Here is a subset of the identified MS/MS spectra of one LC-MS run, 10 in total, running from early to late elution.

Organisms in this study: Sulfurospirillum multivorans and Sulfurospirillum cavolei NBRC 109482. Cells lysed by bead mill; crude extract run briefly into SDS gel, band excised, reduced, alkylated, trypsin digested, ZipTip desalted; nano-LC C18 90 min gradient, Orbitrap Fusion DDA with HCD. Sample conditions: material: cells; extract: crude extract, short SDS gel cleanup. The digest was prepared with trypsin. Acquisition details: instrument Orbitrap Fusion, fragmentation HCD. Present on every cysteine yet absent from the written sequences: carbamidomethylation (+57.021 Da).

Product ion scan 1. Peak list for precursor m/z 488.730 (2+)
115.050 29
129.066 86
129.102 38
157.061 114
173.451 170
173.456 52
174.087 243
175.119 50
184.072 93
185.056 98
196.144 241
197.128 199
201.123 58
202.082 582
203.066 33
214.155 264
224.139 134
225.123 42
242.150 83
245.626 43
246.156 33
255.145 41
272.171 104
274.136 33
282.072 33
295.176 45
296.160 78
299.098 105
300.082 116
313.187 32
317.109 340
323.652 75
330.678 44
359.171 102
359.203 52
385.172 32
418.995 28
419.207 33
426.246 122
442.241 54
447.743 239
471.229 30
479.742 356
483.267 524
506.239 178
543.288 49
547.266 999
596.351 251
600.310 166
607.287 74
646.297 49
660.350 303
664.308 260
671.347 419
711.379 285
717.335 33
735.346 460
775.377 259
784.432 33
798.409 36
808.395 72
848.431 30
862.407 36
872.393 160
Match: NSDIGPM[Oxidation]AR
Match confidence: 99%
Formula: C38H65N13O15S
Intensity explained: 49%
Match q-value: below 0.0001
Matched peaks: 547.266 y5 | 202.082 b2 | 483.267 y5-CH4SO | 317.109 b3 | 660.350 y6 | 711.379 y7-CH4SO | 775.377 y7 | 596.351 y6-CH4SO | 174.087 a2 | 426.246 y4-CH4SO | 300.082 b3-NH3 | 299.098 b3-H2O | 185.056 b2-NH3 | 184.072 b2-H2O | 175.119 y1 | 330.678 y6^2 | 245.626 y4^2 | 862.407 y8 | 798.409 y8-CH4SO | 274.136 y5^2 | 246.156 y2
Likely also present: QLAGTSM[Oxidation]PR (2+), giving 242.150 b2 | 272.171 y2 | 313.187 b3 | 419.207 y3 | 506.239 y4 | 607.287 y5 | 664.308 y6 | 735.346 y7 | 848.431 y8

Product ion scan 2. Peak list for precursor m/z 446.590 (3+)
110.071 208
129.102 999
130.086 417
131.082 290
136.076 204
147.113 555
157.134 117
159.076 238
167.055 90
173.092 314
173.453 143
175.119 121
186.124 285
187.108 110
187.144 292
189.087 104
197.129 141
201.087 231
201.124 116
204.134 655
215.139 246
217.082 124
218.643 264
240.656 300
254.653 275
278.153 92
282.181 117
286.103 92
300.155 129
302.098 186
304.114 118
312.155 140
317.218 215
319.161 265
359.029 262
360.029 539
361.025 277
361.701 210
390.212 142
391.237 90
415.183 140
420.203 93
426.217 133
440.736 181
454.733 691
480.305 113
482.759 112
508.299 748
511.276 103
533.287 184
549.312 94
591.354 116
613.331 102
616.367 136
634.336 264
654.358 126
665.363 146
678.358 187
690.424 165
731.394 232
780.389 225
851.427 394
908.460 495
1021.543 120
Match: TRLHVDGEIIGK
Match confidence: 99%
Formula: C58H100N18O18
Intensity explained: 48%
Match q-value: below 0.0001
Matched peaks: 129.102 y1-H2O | 508.299 b4 | 454.733 b8^2 | 204.134 y2 | 147.113 y1 | 908.460 b8 | 130.086 y1-NH3 | 186.124 b3^2 | 254.653 b4^2 | 731.394 y7 | 317.218 y3 | 361.701 b6^2 | 110.071 imm. H | 302.098 int. DGE | 390.212 b7^2 | 415.183 int. DGEI | 616.367 y6 | 300.155 int. GEI | 1021.543 b9 | 480.305 a4 | 187.108 y2-NH3 | 511.276 b9^2

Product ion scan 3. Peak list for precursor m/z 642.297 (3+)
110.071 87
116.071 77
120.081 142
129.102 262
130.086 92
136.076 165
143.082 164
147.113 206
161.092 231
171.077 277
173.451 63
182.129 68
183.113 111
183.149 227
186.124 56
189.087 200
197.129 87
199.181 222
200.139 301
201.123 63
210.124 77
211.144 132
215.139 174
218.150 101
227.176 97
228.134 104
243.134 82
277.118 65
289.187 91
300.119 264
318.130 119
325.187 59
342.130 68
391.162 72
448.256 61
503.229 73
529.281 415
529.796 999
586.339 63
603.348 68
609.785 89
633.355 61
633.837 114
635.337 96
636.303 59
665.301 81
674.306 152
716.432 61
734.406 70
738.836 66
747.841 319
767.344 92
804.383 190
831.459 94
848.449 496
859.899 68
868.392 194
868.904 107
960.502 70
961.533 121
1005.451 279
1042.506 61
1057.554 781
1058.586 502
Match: STELFENVHTMSMEAAK
Match confidence: 99%
Formula: C81H129N21O29S2
Intensity explained: 41%
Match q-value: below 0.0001
Matched peaks: 747.841 y13^2 | 200.139 y2-H2O | 1005.451 y9 | 171.077 b2-H2O | 300.119 b3-H2O | 129.102 y1-H2O | 161.092 a2 | 147.113 y1 | 189.087 b2 | 868.392 y8 | 804.383 y14^2 | 674.306 y12^2 | 120.081 imm. F | 318.130 b3 | 868.904 y15^2 | 218.150 y2 | 130.086 y1-NH3 | 767.344 y7 | 289.187 y3 | 609.785 y11^2 | 110.071 imm. H | 665.301 y12-H2O^2 | 503.229 y9^2 | 391.162 int. FEN | 859.899 y15-H2O^2 | 738.836 y13-H2O^2 | 201.123 y2-NH3 | 636.303 y6

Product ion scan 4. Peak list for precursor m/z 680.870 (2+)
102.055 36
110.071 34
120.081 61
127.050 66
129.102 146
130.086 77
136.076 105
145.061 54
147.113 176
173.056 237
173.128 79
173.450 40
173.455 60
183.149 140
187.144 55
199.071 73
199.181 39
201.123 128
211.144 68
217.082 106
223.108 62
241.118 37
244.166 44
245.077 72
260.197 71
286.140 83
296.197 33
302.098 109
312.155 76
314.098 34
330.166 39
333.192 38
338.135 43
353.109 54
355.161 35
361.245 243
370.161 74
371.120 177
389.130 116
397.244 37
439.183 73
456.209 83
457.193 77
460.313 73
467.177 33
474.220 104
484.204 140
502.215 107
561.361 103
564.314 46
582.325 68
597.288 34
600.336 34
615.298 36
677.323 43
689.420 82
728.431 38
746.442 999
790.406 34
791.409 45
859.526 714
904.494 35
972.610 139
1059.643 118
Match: GDESLLGQTVTIK
Match confidence: 99%
Formula: C58H101N15O22
Intensity explained: 72%
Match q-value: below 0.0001
Matched peaks: 746.442 y7 | 859.526 y8 | 361.245 y3 | 173.056 b2 | 371.120 b4-H2O | 147.113 y1 | 129.102 y1-H2O | 484.204 b5-H2O | 972.610 y9 | 201.123 int. SL | 1059.643 y10 | 389.130 b4 | 302.098 b3 | 502.215 b5 | 217.082 int. ES | 474.220 a5 | 561.361 y5 | 689.420 y6 | 173.128 int. SL-CO | 130.086 y1-NH3 | 312.155 int. ESL-H2O | 199.071 int. ES-H2O | 460.313 y4 | 245.077 int. DE | 260.197 y2 | 145.061 a2 | 330.166 int. ESL | 728.431 y7-H2O | 615.298 b6 | 102.055 imm. E | 597.288 b6-H2O

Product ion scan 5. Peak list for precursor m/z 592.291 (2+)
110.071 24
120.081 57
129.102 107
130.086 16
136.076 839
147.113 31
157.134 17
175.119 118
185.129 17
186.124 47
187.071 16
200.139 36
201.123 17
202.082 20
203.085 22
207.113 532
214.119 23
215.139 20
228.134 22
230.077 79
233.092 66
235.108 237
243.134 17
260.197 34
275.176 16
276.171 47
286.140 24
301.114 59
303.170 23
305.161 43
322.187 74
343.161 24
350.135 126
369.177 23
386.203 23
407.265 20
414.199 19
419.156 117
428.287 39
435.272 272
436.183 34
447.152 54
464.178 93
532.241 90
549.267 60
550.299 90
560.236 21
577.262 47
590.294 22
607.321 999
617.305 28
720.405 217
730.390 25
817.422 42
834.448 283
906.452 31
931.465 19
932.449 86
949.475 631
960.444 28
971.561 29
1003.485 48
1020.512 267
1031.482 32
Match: YADNIGDIFR
Match confidence: 99%
Formula: C53H78N14O17
Intensity explained: 85%
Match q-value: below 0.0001
Matched peaks: 607.321 y5 | 136.076 imm. Y | 949.475 y8 | 207.113 a2 | 834.448 y7 | 435.272 y3 | 1020.512 y9 | 235.108 b2 | 720.405 y6 | 350.135 b3 | 175.119 y1 | 464.178 b4 | 550.299 y4 | 932.449 y8-NH3 | 230.077 int. DN | 322.187 y2 | 549.267 a5 | 301.114 int. ADN | 120.081 imm. F | 447.152 b4-NH3 | 1003.485 y9-NH3 | 577.262 b5 | 305.161 y2-NH3 | 817.422 y7-NH3 | 200.139 int. NI-CO | 436.183 a4 | 286.140 int. IGD | 343.161 int. DNI | 228.134 int. NI | 590.294 y5-NH3 | 560.236 b5-NH3 | 202.082 int. DN-CO | 931.465 y8-H2O | 414.199 int. ADNI | 187.071 int. AD

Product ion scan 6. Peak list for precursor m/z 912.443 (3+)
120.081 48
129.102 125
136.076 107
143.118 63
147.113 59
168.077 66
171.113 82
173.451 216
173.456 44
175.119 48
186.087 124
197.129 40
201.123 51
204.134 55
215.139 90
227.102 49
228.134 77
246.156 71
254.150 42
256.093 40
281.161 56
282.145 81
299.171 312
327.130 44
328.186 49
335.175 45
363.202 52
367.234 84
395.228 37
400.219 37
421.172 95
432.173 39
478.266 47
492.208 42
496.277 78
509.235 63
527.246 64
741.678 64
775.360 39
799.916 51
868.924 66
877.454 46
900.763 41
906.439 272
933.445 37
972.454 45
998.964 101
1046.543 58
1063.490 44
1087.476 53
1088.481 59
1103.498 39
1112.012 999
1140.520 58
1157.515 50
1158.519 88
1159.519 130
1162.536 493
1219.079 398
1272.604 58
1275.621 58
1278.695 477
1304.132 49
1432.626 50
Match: QGIITPEMEYVAIRENCNLEEAR
Match confidence: 99%
Formula: C115H187N33O40S2
Intensity explained: 59%
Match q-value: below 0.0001
Matched peaks: 1112.012 y18^2 | 1162.536 b10 | 1219.079 y20^2 | 299.171 b3 | 906.439 parent-H2O^3 | 186.087 b2 | 136.076 imm. Y | 998.964 y16^2 | 215.139 int. IT | 171.113 int. GI | 282.145 b3-NH3 | 496.277 b5-NH3 | 228.134 int. NL | 246.156 y2 | 168.077 b2-H2O | 868.924 y14^2 | 143.118 int. GI-CO | 1275.621 y21^2 | 281.161 b3-H2O | 227.102 int. PE | 1304.132 y22^2 | 175.119 y1 | 1063.490 y17^2 | 197.129 int. IT-H2O | 1103.498 y18-NH3^2 | 395.228 b4-NH3 | 933.445 y15^2

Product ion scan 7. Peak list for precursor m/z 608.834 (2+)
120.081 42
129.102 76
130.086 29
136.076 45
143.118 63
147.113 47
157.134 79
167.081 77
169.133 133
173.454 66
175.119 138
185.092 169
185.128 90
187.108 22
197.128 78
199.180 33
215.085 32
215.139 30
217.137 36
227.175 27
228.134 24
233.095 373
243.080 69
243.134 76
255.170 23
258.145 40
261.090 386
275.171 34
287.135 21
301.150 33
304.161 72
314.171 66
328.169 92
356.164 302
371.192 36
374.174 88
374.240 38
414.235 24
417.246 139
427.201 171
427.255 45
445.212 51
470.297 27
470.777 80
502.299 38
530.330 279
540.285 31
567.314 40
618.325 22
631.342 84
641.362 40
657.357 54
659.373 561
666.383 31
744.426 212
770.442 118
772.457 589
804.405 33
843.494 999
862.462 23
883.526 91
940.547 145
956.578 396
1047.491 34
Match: EMIALEIIER
Match confidence: 99%
Formula: C53H93N13O17S
Intensity explained: 69%
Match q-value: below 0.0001
Matched peaks: 843.494 y7 | 772.457 y6 | 659.373 y5 | 956.578 y8 | 261.090 b2 | 233.095 a2 | 356.164 b3-H2O | 530.330 y4 | 427.201 b4-H2O | 417.246 y3 | 175.119 y1 | 185.128 int. IA | 374.174 b3 | 157.134 int. IA-CO | 243.134 int. LE | 304.161 y2 | 243.080 b2-H2O | 314.171 int. ALE | 445.212 b4 | 427.255 int. IALE | 641.362 y5-H2O | 199.180 int. II-CO | 540.285 b5-H2O | 215.139 int. LE-CO | 227.175 int. II | 287.135 y2-NH3

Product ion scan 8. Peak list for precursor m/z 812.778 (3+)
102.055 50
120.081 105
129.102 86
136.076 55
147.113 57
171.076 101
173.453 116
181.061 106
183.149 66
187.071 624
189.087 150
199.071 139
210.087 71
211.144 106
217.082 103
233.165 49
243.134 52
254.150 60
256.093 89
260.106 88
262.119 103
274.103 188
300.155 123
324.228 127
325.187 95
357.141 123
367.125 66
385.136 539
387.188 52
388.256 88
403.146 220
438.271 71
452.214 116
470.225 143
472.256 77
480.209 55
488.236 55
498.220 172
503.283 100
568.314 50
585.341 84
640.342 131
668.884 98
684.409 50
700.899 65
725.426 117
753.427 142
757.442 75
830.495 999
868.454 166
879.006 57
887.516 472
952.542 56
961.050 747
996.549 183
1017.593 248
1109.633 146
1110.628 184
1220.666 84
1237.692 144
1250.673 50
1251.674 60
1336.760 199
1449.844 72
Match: ESGEIFNPLLVQLKDIHDQIK
Match confidence: 99%
Formula: C110H178N28O34
Intensity explained: 83%
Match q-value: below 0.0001
Matched peaks: 830.495 y14^2 | 961.050 y16^2 | 187.071 int. GE | 385.136 b4-H2O | 887.516 y15^2 | 1017.593 y17^2 | 403.146 b4 | 1336.760 y11 | 274.103 b3 | 1110.628 y19^2 | 996.549 y8 | 498.220 b5-H2O | 868.454 y7 | 189.087 a2 | 1109.633 y9 | 1237.692 y10 | 753.427 y6 | 199.071 b2-H2O | 640.342 y5 | 324.228 int. PLL | 300.155 int. GEI | 725.426 y12^2 | 211.144 int. PL | 120.081 imm. F | 217.082 b2 | 262.119 int. FN | 503.283 y4 | 668.884 y11^2 | 325.187 int. NPL | 256.093 b3-H2O | 388.256 y3 | 129.102 y1-H2O | 1220.666 y10-NH3 | 472.256 int. IFNP | 1449.844 y12 | 438.271 int. NPLL | 183.149 int. PL-CO | 147.113 y1 | 879.006 y15-NH3^2 | 952.542 y16-NH3^2 | 387.188 int. SGEI | 243.134 int. EI | 102.055 a1

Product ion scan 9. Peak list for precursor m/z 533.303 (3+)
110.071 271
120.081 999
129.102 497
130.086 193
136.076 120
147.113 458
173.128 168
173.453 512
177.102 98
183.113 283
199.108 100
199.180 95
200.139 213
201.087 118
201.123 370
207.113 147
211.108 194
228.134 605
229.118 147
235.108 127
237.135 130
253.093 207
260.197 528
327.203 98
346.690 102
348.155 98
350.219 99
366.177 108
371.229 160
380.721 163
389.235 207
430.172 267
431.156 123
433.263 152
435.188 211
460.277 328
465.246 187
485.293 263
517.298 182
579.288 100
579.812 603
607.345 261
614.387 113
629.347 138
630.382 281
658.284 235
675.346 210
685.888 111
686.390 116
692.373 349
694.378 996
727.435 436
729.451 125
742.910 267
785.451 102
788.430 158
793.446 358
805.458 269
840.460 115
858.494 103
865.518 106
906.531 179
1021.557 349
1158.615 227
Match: LNLVHDIVSFAEIK
Match confidence: 99%
Formula: C74H120N18O21
Intensity explained: 72%
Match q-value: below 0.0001
Matched peaks: 120.081 imm. F | 694.378 y6 | 228.134 b2 | 579.812 y10^2 | 260.197 y2 | 129.102 y1-H2O | 147.113 y1 | 201.123 int. DI-CO | 793.446 y7 | 692.373 b6 | 1021.557 y9 | 460.277 y4 | 110.071 imm. H | 805.458 b7 | 742.910 y13^2 | 607.345 y5 | 1158.615 y10 | 200.139 a2 | 435.188 int. SFAE | 675.346 b6-NH3 | 253.093 int. HD | 211.108 b2-NH3 | 130.086 y1-NH3 | 465.246 int. LVHD | 906.531 y8 | 371.229 y3-H2O | 788.430 b7-NH3 | 229.118 int. DI | 207.113 int. SF-CO | 629.347 y11^2 | 237.135 int. VH | 235.108 int. SF | 201.087 int. AE | 686.390 y12^2 isotope | 685.888 y12^2 | 366.177 int. HDI | 346.690 b6^2 | 350.219 int. LVH | 327.203 int. NLV | 348.155 int. FAE

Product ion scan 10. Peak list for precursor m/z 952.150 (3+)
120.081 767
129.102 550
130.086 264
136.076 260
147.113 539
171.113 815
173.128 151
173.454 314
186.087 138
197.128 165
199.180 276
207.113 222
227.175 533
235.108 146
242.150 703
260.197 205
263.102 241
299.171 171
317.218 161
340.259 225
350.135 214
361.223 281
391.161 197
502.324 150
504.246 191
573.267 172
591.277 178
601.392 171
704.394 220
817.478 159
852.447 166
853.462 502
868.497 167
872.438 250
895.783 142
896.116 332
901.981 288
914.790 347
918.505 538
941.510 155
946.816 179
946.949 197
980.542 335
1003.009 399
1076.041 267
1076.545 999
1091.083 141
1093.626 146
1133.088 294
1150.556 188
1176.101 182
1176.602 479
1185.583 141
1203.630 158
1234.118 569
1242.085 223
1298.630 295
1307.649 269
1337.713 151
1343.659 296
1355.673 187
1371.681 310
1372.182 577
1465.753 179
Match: IGAFDSIFSDVKDKEGFMHEVELIK
Match confidence: 90%
Formula: C130H200N30O40S
Intensity explained: 34%
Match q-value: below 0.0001
Matched peaks: 171.113 b2 | 120.081 imm. F | 242.150 b3 | 129.102 y1-H2O | 147.113 y1 | 1176.602 y20^2 isotope | 1298.630 y22-NH3^2 | 1076.041 y18^2 | 130.086 y1-NH3 | 350.135 int. FDS | 260.197 y2 | 391.161 int. GAFD | 504.246 b5 | 1176.101 y20^2 | 591.277 b6 | 573.267 b6-H2O | 601.392 y5 | 502.324 y4